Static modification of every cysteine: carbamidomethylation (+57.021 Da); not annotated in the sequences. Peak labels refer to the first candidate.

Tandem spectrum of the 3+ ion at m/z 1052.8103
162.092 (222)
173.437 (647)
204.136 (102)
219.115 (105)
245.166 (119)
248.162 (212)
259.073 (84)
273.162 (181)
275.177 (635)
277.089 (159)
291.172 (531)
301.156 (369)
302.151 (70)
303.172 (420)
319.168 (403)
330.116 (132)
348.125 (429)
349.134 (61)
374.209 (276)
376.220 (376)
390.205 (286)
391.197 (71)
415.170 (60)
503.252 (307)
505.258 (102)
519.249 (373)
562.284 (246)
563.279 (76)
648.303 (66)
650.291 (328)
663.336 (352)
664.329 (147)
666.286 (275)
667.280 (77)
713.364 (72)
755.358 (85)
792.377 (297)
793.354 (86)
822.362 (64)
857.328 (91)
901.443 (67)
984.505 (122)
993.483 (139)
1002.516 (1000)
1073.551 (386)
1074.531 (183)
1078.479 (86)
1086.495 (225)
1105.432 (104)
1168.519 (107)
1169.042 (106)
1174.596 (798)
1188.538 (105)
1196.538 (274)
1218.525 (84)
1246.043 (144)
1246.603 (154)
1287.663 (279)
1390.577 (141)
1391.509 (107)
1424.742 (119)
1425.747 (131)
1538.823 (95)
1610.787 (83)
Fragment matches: 248.162 y2, 376.220 y4, 505.258 y5, 562.284 y6, 663.336 y7, 792.377 y8, 1002.516 y10, 1073.551 y11, 1174.596 y12, 1287.663 y13, 1424.742 y14, 993.483 y19^2, 1086.495 y21^2, 1196.538 y23^2, 319.168 b2, 390.205 b3, 519.249 b4, 666.286 b5, 822.362 b7, 984.505 y10-H2O, 301.156 b2-H2O, 291.172 a2, 330.116 AEM(ox)-H2O internal, 348.125 AEM(ox) internal, 1425.747 y14 M+1
Peptide candidates:
1. (ac)-IYAEM(ox)VGYGETCDANHITAPIETGEGATK, 85%
Mods: acetylation on the N-terminus and oxidation on M5; Theoretical neutral mass: 3155.4063 Da; Precursor error: +0.9 ppm; Matched intensity: 56%; Bond coverage: 19 of 28; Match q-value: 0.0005; From protein: 3-oxoacyl-[acyl-carrier-protein] synthase 2 (fabF, D5RC74); Position in protein: 253-281; Protein's organism: Fusobacterium nucleatum; Observed mass: 3155.409 Da; Order taken from the database: I1-Y2, G9-E10, T11-N15, P20-I21, G26-A27, T28-K29

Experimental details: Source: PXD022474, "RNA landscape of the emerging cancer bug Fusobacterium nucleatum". Sample species: Fusobacterium nucleatum subsp. nucleatum ATCC 23726. Sample conditions: strain: ATCC 23726. Digestion enzyme: trypsin. How were the spectra acquired? On Orbitrap Fusion, using HCD.